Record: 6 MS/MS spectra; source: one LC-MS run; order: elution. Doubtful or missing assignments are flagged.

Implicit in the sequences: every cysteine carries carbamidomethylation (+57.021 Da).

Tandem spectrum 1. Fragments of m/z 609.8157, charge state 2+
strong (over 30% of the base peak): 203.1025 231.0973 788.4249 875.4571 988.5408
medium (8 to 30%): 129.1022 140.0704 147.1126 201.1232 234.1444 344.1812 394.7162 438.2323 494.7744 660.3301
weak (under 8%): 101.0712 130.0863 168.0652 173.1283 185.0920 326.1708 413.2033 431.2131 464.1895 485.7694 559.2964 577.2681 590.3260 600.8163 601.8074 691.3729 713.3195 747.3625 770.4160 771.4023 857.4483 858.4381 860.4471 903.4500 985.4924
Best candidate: TELSPTARESK
Estimated probability: 0.90
Alternatives: none close
Fragment matches: 147.1126 y1, 234.1444 y2, 590.3260 y5, 691.3729 y6, 788.4249 y7, 394.7162 y7++, 875.4571 y8, 438.2323 y8++, 988.5408 y9, 494.7744 y9++, 559.2964 y10++, 231.0973 b2, 344.1812 b3, 431.2131 b4, 985.4924 b9, 129.1022 y1-H2O, 130.0863 y1-NH3, 770.4160 y7-H2O, 771.4023 y7-NH3, 857.4483 y8-H2O, 858.4381 y8-NH3, 485.7694 y9-H2O++, 326.1708 b3-H2O, 413.2033 b4-H2O, 203.1025 a2, 600.8163 precursor-H2O++, 173.1283 internal LS-CO, 185.0920 internal SP, 201.1232 internal LS

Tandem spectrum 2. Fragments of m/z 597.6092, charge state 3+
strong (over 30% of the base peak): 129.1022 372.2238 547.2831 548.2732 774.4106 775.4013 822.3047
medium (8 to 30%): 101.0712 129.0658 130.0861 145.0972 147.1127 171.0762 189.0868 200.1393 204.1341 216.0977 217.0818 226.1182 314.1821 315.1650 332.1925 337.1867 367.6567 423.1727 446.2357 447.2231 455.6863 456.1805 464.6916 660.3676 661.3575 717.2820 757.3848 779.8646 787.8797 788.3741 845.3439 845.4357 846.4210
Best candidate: TNDDRN(deam)QTANLTNQGK
Estimated probability: 0.45
Alternatives: TN(deam)DDRNQTANLTNQGK - 0.45
The doubt is over which residue is modified.
Fragment matches under the best match: 147.1127 y1, 204.1341 y2, 332.1925 y3, 446.2357 y4, 547.2831 y5, 660.3676 y6, 774.4106 y7, 788.3741 y14++, 216.0977 b2, 717.2820 b6, 845.3439 b7, 423.1727 b7++, 129.1022 y1-H2O, 130.0861 y1-NH3, 314.1821 y3-H2O, 315.1650 y3-NH3, 757.3848 y7-NH3, 779.8646 y14-NH3++, 464.6916 b8-H2O++, 101.0712 imm Q

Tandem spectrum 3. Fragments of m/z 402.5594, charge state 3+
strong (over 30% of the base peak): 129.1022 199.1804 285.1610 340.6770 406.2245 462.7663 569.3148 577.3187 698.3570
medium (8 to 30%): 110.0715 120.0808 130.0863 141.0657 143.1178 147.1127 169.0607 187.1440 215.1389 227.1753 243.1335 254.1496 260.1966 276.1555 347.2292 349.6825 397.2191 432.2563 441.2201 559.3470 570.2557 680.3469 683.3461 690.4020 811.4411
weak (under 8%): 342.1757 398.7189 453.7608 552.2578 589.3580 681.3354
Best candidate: (pyro)-QGILLEHREK
Estimated probability: 0.99
Alternatives: none close
Fragment matches: 147.1127 y1, 276.1555 y2, 432.2563 y3, 569.3148 y4, 285.1610 y4++, 698.3570 y5, 349.6825 y5++, 811.4411 y6, 406.2245 y6++, 462.7663 y7++, 169.0607 b2, 129.1022 y1-H2O, 130.0863 y1-NH3, 680.3469 y5-H2O, 681.3354 y5-NH3, 340.6770 y5-H2O++, 397.2191 y6-H2O++, 453.7608 y7-H2O++, 141.0657 a2, 254.1496 a3, 199.1804 internal IL-CO, 215.1389 internal LE-CO, 227.1753 internal IL, 243.1335 internal LE, 110.0715 imm H

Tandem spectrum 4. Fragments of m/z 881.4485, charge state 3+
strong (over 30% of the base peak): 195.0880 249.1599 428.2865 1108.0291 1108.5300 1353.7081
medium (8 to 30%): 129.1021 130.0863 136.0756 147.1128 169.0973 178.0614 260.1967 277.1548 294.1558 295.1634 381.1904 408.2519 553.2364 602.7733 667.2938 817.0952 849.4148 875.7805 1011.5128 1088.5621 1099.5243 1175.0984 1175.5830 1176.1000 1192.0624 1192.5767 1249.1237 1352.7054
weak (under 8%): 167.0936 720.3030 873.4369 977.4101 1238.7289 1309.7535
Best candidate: GHVSSHDEQQVEAGAVQLRADPAIK
Estimated probability: 0.99
Alternatives: none close
Fragment matches: 147.1128 y1, 260.1967 y2, 428.2865 y4, 1238.7289 y12, 1309.7535 y13, 1175.0984 y22++, 195.0880 b2, 294.1558 b3, 381.1904 b4, 720.3030 b7, 977.4101 b9, 553.2364 b10++, 602.7733 b11++, 667.2938 b12++, 1108.0291 b21++, 1192.0624 b23++, 129.1021 y1-H2O, 130.0863 y1-NH3, 1099.5243 b21-NH3++, 167.0936 a2, 875.7805 precursor-NH3+++, 169.0973 internal PA, 1108.5300 b21++ isotope

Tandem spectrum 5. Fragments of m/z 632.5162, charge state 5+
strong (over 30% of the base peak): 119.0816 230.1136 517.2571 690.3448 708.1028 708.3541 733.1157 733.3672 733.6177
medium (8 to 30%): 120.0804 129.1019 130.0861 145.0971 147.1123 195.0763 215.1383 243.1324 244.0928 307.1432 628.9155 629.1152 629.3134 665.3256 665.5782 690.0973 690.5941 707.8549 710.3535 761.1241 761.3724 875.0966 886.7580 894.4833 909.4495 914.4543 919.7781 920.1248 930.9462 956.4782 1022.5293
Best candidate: TQTAVVQRDADIGVAEAERDAGIREAECK
Estimated probability: 0.90
Alternatives: none close
Fragment matches: 147.1123 y1, 307.1432 y2, 517.2571 y9++, 930.9462 y17++, 886.7580 y24+++, 919.7781 y25+++, 230.1136 b2, 129.1019 y1-H2O, 130.0861 y1-NH3, 628.9155 precursor-H2O^5, 629.1152 precursor-NH3^5, 629.3134 precursor-NH3^5 isotope

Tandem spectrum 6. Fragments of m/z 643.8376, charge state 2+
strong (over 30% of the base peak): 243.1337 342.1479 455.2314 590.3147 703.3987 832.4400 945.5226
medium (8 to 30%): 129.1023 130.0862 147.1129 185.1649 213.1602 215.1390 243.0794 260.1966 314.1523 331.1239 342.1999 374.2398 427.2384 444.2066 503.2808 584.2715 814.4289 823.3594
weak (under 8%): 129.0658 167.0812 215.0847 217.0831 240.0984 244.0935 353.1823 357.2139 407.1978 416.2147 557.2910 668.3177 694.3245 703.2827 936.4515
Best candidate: (pyro)-QMVLELSENLK
Estimated probability: 0.99
Alternatives: none close
Fragment matches: 147.1129 y1, 260.1966 y2, 374.2398 y3, 503.2808 y4, 590.3147 y5, 703.3987 y6, 832.4400 y7, 945.5226 y8, 243.0794 b2, 342.1479 b3, 455.2314 b4, 584.2715 b5, 129.1023 y1-H2O, 130.0862 y1-NH3, 357.2139 y3-NH3, 814.4289 y7-H2O, 215.0847 a2, 314.1523 a3, 427.2384 a4, 185.1649 internal VL-CO, 213.1602 internal VL, 215.1390 internal LE-CO, 217.0831 internal SE, 243.1337 internal LE, 244.0935 internal EN, 331.1239 internal SEN, 342.1999 internal VLE, 444.2066 internal LSEN

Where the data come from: Sampled organism(s): Homo sapiens. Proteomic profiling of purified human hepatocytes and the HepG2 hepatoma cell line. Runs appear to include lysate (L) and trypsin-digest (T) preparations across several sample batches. The sample: method: Q Exactive, LC-MS/MS. Protease used: trypsin. The fragments were produced by HCD.